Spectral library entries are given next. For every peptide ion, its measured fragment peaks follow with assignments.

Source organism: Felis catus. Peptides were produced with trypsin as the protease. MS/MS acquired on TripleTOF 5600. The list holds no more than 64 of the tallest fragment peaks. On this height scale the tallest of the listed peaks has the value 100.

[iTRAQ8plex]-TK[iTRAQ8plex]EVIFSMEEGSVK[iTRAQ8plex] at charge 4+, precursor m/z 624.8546
110.071 (46)
129.100 (10)
130.066 (10)
136.075 (69)
139.087 (18)
141.091 (17)
143.101 (21)
143.110 (18)
145.097 (19)
145.110 (21)
147.110 (17)
149.117 (18)
157.097 (13)
158.091 (17)
159.092 (24)
159.110 (18)
160.089 (9)
161.111 (15)
162.094 (11)
163.110 (13)
175.120 (34)
183.150 (11)
185.093 (10)
197.127 (11)
201.121 (11)
201.182 (100)
203.184 (40)
205.191 (34)
219.194 (61)
221.195 (36)
223.200 (23)
259.092 (11)
288.206 (10)
305.207 (11)
305.209 (51) intact tag
323.220 (46)
362.230 (12)
404.272 (23)
404.290 (11)
418.300 (20)
420.239 (14)
440.274 (11)
440.292 (11)
451.303 (70)
451.320 (88) y1
451.340 (19)
475.314 (18)
484.301 (24) b3²⁺
548.369 (16)
550.391 (14) y2
566.336 (10)
574.390 (10)
642.359 (20)
694.437 (17) y4
707.415 (11)
1004.508 (10)
1066.667 (38) b4
1067.645 (12)
1179.748 (34) b5
1249.726 (17)
1395.815 (13)
1395.850 (15) b7-H2O
1673.932 (10) b9
1793.907 (10)
How sure: secure

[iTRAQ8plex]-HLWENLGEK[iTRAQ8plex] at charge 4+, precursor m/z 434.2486
102.055 (8) Imm-E
110.072 (37) Imm-H
112.113 (5)
129.102 (5)
130.065 (27)
130.085 (6)
136.076 (15)
139.088 (12)
141.093 (15)
141.101 (7)
143.097 (6)
143.108 (13)
145.104 (25)
147.110 (16)
149.116 (9)
157.098 (7)
159.074 (8)
159.092 (76) Imm-W
161.110 (5)
163.099 (7)
170.057 (13)
175.120 (15)
187.086 (6)
188.152 (8)
192.158 (5)
201.183 (50)
203.185 (23)
205.191 (27)
215.123 (6)
219.195 (28)
221.194 (18)
223.201 (9)
227.106 (6)
229.092 (5)
258.147 (7)
272.178 (6)
298.168 (6)
305.209 (40)
305.211 (23) intact tag
316.129 (6)
323.225 (12)
341.190 (9)
404.282 (8)
413.146 (9)
414.274 (21) a1
418.301 (7)
440.278 (13)
441.269 (6)
442.268 (100) b1
451.311 (50) y1
451.333 (21)
527.350 (6)
527.366 (8) a2
555.347 (7)
555.350 (39) b2
562.360 (7) y2-H2O
580.358 (11) y2
713.436 (6) a3
741.438 (9) b3
870.481 (22) b4
939.497 (5)
966.521 (5) b5-H2O
984.489 (5)
984.528 (15) b5
How sure: secure